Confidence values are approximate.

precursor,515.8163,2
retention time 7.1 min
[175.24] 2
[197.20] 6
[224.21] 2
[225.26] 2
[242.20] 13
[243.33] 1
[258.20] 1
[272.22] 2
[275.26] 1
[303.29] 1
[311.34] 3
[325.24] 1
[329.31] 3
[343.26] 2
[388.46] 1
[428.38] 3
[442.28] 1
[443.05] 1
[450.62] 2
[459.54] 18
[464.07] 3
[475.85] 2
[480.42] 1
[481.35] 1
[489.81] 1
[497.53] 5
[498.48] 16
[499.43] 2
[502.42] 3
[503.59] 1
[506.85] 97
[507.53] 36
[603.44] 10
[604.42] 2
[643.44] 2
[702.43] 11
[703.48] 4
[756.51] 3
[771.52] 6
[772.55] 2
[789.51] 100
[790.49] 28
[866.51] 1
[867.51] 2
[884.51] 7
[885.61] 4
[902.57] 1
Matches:
- LKSVTNIQK [firm, 99%]
Calculated monoisotopic mass: 1029.6182 Da | Backbone bonds with an ion: 7 of 8 | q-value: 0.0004 | Measured neutral mass: 1029.618 Da
Peaks accounted for: 789.51 [y7]; 506.85 [precursor-H2O(2+)]; 790.49 [y7 M+1]; 459.54 [y8(2+)]; 242.20 [b2]; 702.43 [y6]; 603.44 [y5]; 884.51 [b8]; 771.52 [y7-H2O]; 885.61 [b8 M+1]; 703.48 [y6 M+1]; 311.34 [b3-H2O]; 756.51 [b7]; 329.31 [b3]; 428.38 [b4]; 502.42 [y4]; 604.42 [y5 M+1]

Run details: The sample was sourced from Magallana gigas. Recorded for this sample: material: gill mitochondria. The protein sample was treated with trypsin for digestion. Fragmentation | CID. MS2 resolution: low (0.5 m/z tolerance).